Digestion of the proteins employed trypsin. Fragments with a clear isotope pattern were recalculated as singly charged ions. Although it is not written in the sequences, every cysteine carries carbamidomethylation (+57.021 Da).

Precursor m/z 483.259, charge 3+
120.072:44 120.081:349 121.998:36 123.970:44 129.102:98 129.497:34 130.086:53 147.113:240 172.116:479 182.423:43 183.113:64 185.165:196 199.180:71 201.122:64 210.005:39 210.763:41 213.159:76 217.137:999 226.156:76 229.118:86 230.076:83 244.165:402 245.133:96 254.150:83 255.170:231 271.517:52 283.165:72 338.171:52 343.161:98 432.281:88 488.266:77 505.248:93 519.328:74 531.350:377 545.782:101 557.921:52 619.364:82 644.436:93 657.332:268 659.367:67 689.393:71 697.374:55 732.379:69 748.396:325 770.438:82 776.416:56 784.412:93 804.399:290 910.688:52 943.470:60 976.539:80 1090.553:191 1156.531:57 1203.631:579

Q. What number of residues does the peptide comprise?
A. The peptide has 12 residues.

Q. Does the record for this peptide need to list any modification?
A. Nope.

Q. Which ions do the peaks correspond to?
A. 147.113 [y1] | 244.165 [y2] | 519.328 [y4] | 748.396 [y6] | 488.266 [y8++] | 1090.553 [y9] | 545.782 [y9++] | 1203.631 [y10] | 245.133 [b2] | 129.102 [y1-H2O] | 130.086 [y1-NH3] | 226.156 [y2-H2O] | 217.137 [a2] | 201.122 [internal LD-CO] | 229.118 [internal LD] | 230.076 [internal DN] | 343.161 [internal LDN] | 120.081 [imm F]

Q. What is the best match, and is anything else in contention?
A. MILDNLNDKFPK (confident)

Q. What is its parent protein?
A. Bestrophin homolog (LOC113508386, A0A7E5X1W5, Trichoplusia ni), residues 174 to 185.

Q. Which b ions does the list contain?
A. b2.

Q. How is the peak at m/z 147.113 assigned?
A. You are looking at y1 at m/z 147.113, which corresponds to the last residue (K), charge 1+.

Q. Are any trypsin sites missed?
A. Total missed: 1 (after K9).